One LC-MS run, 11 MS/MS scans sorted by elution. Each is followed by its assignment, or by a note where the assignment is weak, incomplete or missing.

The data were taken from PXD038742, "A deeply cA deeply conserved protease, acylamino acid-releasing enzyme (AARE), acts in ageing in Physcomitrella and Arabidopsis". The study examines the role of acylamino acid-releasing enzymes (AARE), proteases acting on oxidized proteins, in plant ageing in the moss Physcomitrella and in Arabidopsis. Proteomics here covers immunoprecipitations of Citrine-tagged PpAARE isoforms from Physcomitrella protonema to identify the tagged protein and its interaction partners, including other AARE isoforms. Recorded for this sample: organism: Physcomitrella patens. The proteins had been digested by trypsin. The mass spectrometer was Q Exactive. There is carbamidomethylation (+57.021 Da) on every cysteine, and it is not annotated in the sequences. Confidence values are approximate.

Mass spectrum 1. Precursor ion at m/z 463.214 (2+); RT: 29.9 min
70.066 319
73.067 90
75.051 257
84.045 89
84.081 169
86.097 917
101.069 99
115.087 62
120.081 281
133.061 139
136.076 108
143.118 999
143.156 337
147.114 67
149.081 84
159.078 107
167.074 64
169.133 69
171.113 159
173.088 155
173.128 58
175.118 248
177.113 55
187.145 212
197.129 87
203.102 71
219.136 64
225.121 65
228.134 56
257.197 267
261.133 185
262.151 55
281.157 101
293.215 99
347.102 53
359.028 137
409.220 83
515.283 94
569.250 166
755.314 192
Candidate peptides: {"GIGECFSR": "99%"}
Intensity explained: 48% | Order taken from the database: G1-I2
Peaks accounted for: 175.12 y1 | 262.15 y2 | 409.22 y3 | 569.25 y4 | 755.31 y6 | 171.11 b2 | 228.13 b3 | 143.12 a2 | 347.10 int(GEC) | 84.05 imm. E-H2O | 86.10 imm. L/I | 120.08 imm. F

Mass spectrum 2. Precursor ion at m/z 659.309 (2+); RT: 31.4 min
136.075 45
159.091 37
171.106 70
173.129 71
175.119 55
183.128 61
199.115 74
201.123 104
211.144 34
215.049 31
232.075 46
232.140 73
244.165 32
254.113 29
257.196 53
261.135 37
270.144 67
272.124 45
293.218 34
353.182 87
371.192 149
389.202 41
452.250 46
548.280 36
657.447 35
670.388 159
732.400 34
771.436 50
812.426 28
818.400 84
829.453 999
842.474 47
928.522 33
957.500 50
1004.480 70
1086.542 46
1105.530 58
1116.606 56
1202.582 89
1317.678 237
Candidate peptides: {"ACEDATPIIDGR": "99%"}
Intensity explained: 15% | Order taken from the database: A1-C2, P7-D10
Peaks accounted for: 175.12 y1 | 232.14 y2 | 670.39 y6 | 771.44 y7 | 842.47 y8 | 957.50 y9 | 1086.54 y10 | 232.08 b2

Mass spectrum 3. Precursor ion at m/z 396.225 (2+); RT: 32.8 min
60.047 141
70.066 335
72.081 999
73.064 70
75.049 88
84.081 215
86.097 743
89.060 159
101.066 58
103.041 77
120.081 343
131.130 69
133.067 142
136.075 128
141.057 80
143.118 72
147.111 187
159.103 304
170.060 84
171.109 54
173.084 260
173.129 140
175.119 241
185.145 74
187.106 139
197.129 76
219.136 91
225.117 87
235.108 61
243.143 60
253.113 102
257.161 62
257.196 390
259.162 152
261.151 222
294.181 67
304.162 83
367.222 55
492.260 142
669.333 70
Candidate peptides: {"VSLSMVR": "95%"}
Intensity explained: 34% | Order taken from the database: V1-S2, S4-V6
Peaks accounted for: 175.12 y1 | 492.26 y4 | 187.11 b2 | 257.16 y2-NH3 | 72.08 imm. V | 86.10 imm. L/I

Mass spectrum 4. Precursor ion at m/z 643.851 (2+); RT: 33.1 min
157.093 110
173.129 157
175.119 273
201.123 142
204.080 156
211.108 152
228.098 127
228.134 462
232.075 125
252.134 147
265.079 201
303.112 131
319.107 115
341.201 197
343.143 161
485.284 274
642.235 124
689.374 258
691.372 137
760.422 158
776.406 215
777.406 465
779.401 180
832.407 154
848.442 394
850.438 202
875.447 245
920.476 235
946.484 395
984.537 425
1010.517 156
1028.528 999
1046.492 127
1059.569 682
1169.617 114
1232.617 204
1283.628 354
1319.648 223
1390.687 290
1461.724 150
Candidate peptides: {"VQLADAQAEITK": "90%"}
Intensity explained: 24% | Order taken from the database: V1-Q2, A6-K12
Peaks accounted for: 760.42 y7 | 875.45 y8 | 946.48 y9 | 1059.57 y10 | 228.13 b2 | 1169.62 y11-H2O | 211.11 b2-NH3 | 779.40 b8-H2O

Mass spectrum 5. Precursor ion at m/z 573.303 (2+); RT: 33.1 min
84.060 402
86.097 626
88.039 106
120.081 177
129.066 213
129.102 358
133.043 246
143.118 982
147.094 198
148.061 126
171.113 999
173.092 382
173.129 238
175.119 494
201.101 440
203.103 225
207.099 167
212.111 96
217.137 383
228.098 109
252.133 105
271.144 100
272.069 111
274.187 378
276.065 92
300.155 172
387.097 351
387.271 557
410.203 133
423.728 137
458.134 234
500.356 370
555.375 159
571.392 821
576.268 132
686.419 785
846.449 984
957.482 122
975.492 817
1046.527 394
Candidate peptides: {"VAECDALIVR": "99%"}
Intensity explained: 65% | Order taken from the database: none
Peaks accounted for: 175.12 y1 | 274.19 y2 | 387.27 y3 | 500.36 y4 | 571.39 y5 | 686.42 y6 | 846.45 y7 | 423.73 y7++ | 975.49 y8 | 1046.53 y9 | 171.11 b2 | 300.16 b3 | 957.48 y8-H2O | 143.12 a2 | 276.07 int(CD) | 86.10 imm. L/I | 88.04 imm. D | 133.04 imm. C(cam)

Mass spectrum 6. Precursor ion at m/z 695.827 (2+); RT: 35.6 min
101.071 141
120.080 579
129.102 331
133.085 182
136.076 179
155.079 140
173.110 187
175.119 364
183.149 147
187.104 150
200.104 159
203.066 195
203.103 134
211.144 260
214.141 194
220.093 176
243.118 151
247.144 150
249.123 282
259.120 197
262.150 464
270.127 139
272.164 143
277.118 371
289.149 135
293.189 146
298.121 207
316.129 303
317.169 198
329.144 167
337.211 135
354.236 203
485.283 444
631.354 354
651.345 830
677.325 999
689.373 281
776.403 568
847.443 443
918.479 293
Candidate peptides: {"FEEPLVQEAQNS": "60%"}
Peaks accounted for: 220.09 y2 | 277.12 b2 | 203.07 y2-NH3 | 249.12 a2 | 101.07 imm. Q | 120.08 imm. F

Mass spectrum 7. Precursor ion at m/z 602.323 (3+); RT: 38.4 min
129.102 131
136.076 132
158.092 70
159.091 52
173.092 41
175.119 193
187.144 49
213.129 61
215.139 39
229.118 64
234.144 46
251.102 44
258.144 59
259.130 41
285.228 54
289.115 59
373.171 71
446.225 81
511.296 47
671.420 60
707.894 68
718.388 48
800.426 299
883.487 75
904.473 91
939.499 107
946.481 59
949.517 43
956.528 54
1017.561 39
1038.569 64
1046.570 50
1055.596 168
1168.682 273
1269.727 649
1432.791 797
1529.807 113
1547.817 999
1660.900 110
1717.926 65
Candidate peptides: {"SGLDYTIVRPAGLTGER": "99%"}
Intensity explained: 80% | Order taken from the database: P10-E16
Peaks accounted for: 175.12 y1 | 800.43 y8 | 956.53 y9 | 1055.60 y10 | 1168.68 y11 | 1269.73 y12 | 1432.79 y13 | 1547.82 y14 | 1660.90 y15 | 1717.93 y16 | 258.14 b3 | 373.17 b4 | 158.09 y1-NH3 | 939.50 y9-NH3 | 1038.57 y10-NH3 | 707.89 y13-H2O++ | 1529.81 y14-H2O | 187.14 int(TI-CO) | 215.14 int(TI) | 229.12 int(LD) | 136.08 imm. Y

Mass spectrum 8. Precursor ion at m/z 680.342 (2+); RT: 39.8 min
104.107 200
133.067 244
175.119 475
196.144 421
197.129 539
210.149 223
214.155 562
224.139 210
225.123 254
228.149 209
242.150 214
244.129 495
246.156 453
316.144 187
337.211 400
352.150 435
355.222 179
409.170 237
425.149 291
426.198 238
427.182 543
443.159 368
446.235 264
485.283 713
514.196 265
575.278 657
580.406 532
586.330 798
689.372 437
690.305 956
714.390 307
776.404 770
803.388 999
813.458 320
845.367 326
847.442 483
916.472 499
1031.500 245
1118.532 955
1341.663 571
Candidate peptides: {"QLSDLLDEAEAR": "99%"}
Intensity explained: 43% | Order taken from the database: Q1-L2, A9-E10
Peaks accounted for: 175.12 y1 | 246.16 y2 | 446.24 y4 | 575.28 y5 | 690.31 y6 | 803.39 y7 | 916.47 y8 | 1031.50 y9 | 1118.53 y10 | 242.15 b2 | 224.14 b2-H2O | 225.12 b2-NH3 | 426.20 b4-H2O | 427.18 b4-NH3 | 214.16 a2

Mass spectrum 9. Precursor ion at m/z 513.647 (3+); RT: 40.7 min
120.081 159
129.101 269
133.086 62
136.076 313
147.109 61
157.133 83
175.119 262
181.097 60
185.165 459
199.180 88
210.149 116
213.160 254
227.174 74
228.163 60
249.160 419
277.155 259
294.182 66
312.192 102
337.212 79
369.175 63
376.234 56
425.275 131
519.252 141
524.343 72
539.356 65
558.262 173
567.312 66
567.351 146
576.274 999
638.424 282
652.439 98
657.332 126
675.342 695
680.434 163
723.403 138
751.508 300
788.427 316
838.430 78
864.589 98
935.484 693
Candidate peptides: {"VKVPTLIIVGTQDR": "90%"}
Intensity explained: 47% | Order taken from the database: V1-L6, T11-D13
Peaks accounted for: 175.12 y1 | 519.25 y4 | 576.27 y5 | 675.34 y6 | 788.43 y7 | 638.42 b6 | 751.51 b7 | 864.59 b8 | 558.26 y5-H2O | 657.33 y6-H2O | 199.18 int(LI-CO) | 227.17 int(LI) | 294.18 int(PTL-H2O) | 312.19 int(PTL) | 425.28 int(PTLI)
Further peaks fit a co-eluting peptide: IVIYIPDGVYKEK (3+, m/z 512.96): 213.16 b2 | 567.31 y4 | 723.40 y6 | 838.43 y7 | 935.48 y8

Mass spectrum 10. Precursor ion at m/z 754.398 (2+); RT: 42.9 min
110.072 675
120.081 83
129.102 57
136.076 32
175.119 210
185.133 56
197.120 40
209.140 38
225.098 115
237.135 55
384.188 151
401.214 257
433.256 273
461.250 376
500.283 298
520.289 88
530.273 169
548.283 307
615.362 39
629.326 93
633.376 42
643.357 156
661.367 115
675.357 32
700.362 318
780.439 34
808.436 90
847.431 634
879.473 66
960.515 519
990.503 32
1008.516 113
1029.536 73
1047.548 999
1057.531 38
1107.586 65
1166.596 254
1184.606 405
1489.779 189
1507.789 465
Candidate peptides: {"(pyro)-QLVHSLFAEVPER": "99%"}
Intensity explained: 94% | Order taken from the database: Q1-V3, P11-E12
Peaks accounted for: 175.12 y1 | 401.21 y3 | 500.28 y4 | 629.33 y5 | 700.36 y6 | 847.43 y7 | 960.52 y8 | 1047.55 y9 | 1184.61 y10 | 461.25 b4 | 548.28 b5 | 661.37 b6 | 808.44 b7 | 879.47 b8 | 1008.52 b9 | 1107.59 b10 | 384.19 y3-NH3 | 1029.54 y9-H2O | 1166.60 y10-H2O | 530.27 b5-H2O | 643.36 b6-H2O | 990.50 b9-H2O | 433.26 a4 | 520.29 a5 | 633.38 a6 | 780.44 a7 | 1507.79 precursor | 209.14 int(VH-CO) | 225.10 int(HS) | 237.14 int(VH) | 110.07 imm. H | 120.08 imm. F

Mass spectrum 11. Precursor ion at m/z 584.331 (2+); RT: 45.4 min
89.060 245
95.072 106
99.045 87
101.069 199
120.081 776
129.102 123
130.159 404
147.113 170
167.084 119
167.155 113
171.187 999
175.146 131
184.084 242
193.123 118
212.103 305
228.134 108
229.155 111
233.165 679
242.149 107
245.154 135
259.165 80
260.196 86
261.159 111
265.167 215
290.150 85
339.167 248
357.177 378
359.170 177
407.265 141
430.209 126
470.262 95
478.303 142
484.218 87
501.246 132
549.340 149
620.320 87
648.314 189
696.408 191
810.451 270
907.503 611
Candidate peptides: {"IFPNFAAFLK": "99%"}
Intensity explained: 47% | Order taken from the database: I1-F2
Peaks accounted for: 147.11 y1 | 260.20 y2 | 407.27 y3 | 478.30 y4 | 549.34 y5 | 696.41 y6 | 810.45 y7 | 907.50 y8 | 261.16 b2 | 129.10 y1-H2O | 233.17 a2 | 290.15 int(FAA) | 359.17 int(FPN) | 430.21 int(PNFA) | 501.25 int(PNFAA) | 648.31 int(PNFAAF) | 120.08 imm. F